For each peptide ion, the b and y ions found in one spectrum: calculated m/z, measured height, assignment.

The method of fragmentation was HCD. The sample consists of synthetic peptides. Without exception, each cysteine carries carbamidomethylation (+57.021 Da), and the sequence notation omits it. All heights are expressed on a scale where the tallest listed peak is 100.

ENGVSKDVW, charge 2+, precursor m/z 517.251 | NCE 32
205.097 100 y1
244.093 13 b2
301.114 10 b3
304.166 9 y2
547.287 9 y4
634.320 84 y5
730.337 15 b7
733.388 8 y6
790.409 27 y7
829.405 15 b8

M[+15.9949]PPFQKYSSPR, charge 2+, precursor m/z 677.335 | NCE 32
175.119 11 y1
245.095 11 b2
272.172 8 y2
359.204 8 y3
373.189 8 b6(2+)
446.236 14 y4
489.217 6 b4
506.764 6 y8(2+)
555.291 69 y9(2+)
603.817 100 y10(2+)
609.299 39 y5
617.275 6 b5
737.394 25 y6
865.453 22 y7
1012.521 19 y8
1109.574 97 y9
1206.627 17 y10

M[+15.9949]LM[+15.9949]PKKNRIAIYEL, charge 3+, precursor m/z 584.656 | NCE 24
132.102 43 y1
408.162 3 b3
424.208 3 y3
572.820 1 b9(2+)
608.329 6 y5
664.881 32 b11(2+)
672.904 3 y11(2+)
746.421 57 y12(2+)
810.934 100 b13(2+)

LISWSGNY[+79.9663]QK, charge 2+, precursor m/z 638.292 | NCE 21
147.113 4 y1
227.175 42 b2
314.207 11 b3
481.692 4 y7(2+)
500.287 3 b4
518.201 2 y3
525.208 40 y8(2+)
581.750 7 y9(2+)
587.319 6 b5
689.265 18 y5
776.297 35 y6
962.377 17 y7
1049.409 100 y8
1129.471 2 b9

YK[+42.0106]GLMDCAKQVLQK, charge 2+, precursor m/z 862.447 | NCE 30
147.113 15 y1
275.171 33 y2
334.176 93 b2
388.255 33 y3
391.198 83 b3
487.324 18 y4
504.282 32 b4
610.810 6 y10(2+)
615.382 16 y5
619.289 13 b10(2+)
635.322 8 b5
667.352 6 y11(2+)
668.823 12 b11(2+)
695.863 55 y12(2+)
725.365 3 b12(2+)
743.477 16 y6
750.349 14 b6
780.915 48 y13(2+)
789.394 6 b13(2+)
814.515 10 y7
974.545 30 y8
981.417 9 b8
1089.572 44 y9
1109.512 10 b9
1220.613 66 y10
1237.570 13 b10
1333.697 14 y11
1336.639 24 b11
1390.718 100 y12
1449.723 21 b12